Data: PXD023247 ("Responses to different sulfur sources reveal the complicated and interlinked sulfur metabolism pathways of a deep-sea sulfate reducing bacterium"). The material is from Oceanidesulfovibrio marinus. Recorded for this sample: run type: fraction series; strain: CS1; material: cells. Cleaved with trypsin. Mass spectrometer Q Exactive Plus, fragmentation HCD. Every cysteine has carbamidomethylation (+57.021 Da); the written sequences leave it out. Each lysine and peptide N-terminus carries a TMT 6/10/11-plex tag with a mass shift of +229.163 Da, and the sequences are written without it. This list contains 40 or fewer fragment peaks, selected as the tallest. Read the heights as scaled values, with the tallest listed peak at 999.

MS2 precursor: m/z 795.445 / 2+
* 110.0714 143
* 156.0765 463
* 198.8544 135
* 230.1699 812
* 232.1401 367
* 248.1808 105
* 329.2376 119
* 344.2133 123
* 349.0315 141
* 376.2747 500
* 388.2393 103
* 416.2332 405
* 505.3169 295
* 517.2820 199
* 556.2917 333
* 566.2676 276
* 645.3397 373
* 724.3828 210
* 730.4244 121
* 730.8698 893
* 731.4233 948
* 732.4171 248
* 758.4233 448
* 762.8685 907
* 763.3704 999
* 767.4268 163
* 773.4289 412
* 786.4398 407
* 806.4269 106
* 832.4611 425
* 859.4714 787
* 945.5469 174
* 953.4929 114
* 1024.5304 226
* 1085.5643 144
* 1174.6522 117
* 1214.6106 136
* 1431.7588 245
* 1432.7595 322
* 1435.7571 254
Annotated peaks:
- y1, 376.2747
- y2, 505.3169
- y5, 832.4611
- y6, 945.5469
- y8, 1174.6522
- b2, 416.2332
- b3, 517.2820
- b4, 645.3397
- b5, 758.4233
- b6, 859.4714
- b8, 1085.5643
- b9, 1214.6106
- a2, 388.2393
- a5, 730.4244
- prec-H2O(2+), 786.4398
- cleaved tag, 230.1699
Possible sequences: {"GETQLTPEEK": "99%"}
PTMs: only the fixed ones | Chemical formula: C63[13C]8H118N14[15N]2O24 | Theoretical neutral mass: 1588.8714 Da | Matched intensity: 40% | Organism: Oceanidesulfovibrio marinus